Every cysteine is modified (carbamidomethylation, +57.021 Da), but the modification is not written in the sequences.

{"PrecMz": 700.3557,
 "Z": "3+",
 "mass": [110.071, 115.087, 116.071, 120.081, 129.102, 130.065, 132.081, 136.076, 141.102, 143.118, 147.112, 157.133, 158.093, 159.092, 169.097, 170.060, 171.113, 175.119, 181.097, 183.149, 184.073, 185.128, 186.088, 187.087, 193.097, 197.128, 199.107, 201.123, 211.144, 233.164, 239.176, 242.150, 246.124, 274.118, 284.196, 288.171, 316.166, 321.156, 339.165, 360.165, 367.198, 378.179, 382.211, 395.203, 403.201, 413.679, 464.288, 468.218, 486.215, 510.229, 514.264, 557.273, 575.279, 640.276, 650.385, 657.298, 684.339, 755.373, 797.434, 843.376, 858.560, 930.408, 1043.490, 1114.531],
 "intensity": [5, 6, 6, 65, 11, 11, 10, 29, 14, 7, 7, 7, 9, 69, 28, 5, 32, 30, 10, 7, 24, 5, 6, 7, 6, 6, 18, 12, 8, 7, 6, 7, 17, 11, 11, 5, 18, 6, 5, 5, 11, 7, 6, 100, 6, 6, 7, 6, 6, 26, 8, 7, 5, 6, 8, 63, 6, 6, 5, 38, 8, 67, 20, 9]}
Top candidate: LGLPTPAFSTALSWFDGYR [secure]
Elemental formula: C100H143N23O27; Calculated mass: 2098.0524 Da; Explained intensity: 80%; Bonds covered: 11 of 18; Source protein: 6-phosphogluconate dehydrogenase, decarboxylating (ppm-2, Q7SFZ4); Residues: 418-436; Protein's organism: Neurospora crassa; Precursor neutral mass: 2098.045 Da; Specificity: one end was not made by the enzyme; Order not shown by the fragments: L1-G2, P4-A7, F8-T10, G17-Y18
Fragment annotation:
m/z 175.12: y1+
m/z 395.20: y3+
m/z 510.23: y4+
m/z 657.30: y5+
m/z 843.38: y6+
m/z 930.41: y7+
m/z 1043.49: y8+
m/z 1114.53: y9+
m/z 171.11: b2+
m/z 284.20: b3+
m/z 650.39: b7+
m/z 158.09: y1-NH3+
m/z 321.16: y2-NH3+
m/z 378.18: y3-NH3+
m/z 640.28: y5-NH3+
m/z 413.68: y6-NH3++
m/z 464.29: b5-H2O+
m/z 143.12: a2+
m/z 141.10: PA-CO internal
m/z 157.13: AL-CO internal
m/z 169.10: PA internal
m/z 181.10: PT-H2O internal
m/z 183.15: LP-CO internal
m/z 185.13: AL internal
m/z 199.11: PT internal
m/z 201.12: LS internal
m/z 211.14: LP internal
m/z 246.12: SW-CO internal
m/z 274.12: SW internal
m/z 316.17: PAF internal
m/z 367.20: PTPA internal
m/z 514.26: PTPAF internal
m/z 575.28: PAFSTA internal
m/z 120.08: immonium F
m/z 136.08: immonium Y
m/z 159.09: immonium W

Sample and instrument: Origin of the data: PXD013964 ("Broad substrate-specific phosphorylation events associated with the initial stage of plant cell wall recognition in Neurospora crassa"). Source organism: Neurospora crassa. The sample: strain: FGSC 2489; genotype: wild type; medium: Vogel's salts, pre-grown on 2% sucrose; treatment: glucomannodextrins; dose: 2 mM; time: 2 minute. For digestion, trypsin was used. Tandem mass spectra were obtained on Q Exactive.